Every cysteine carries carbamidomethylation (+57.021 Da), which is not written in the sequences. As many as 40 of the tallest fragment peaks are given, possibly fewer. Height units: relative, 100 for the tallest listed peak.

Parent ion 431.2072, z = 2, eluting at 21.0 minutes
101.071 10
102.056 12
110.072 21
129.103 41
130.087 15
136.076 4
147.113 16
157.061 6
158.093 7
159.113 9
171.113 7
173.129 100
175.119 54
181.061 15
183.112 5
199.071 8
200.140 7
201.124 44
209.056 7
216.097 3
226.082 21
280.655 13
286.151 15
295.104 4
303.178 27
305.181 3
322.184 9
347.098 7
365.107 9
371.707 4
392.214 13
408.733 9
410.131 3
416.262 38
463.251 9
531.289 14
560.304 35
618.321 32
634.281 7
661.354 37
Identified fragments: immonium Q (101.07), a1 (102.06), y1-NH3 (158.09), y1 (175.12), a2 (216.10), b2-H2O (226.08), y2-NH3 (286.15), y2 (303.18), y3 (416.26), y4 (531.29), y5 (618.32)
Interpretation: ENSDLQR (prob. 99%)
Calculated mass: 860.3988 Da
Mass error: +1.2 ppm
Share of listed intensity explained: 33%
Backbone bonds with an ion: 5 of 6
Protein's organism: Homo sapiens
Precursor neutral mass: 860.400 Da
Order not shown by the fragments: E1-N2
Probably mixed in: TVTPASSAK/2 at m/z 431.24, with y1 (147.11), b2 (201.12), y3 (305.18), y4 (392.21), y5 (463.25), y6 (560.30), y7 (661.35)

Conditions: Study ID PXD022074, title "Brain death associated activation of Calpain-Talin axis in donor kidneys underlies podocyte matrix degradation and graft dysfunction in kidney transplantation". The sample is from Homo sapiens. Conditions of this sample: run type: fraction series; material: kidney cortex biopsy, pooled; fraction: gel slice 12. Protein digestion was performed with trypsin. The experiment used Q Exactive HF as its mass spectrometer.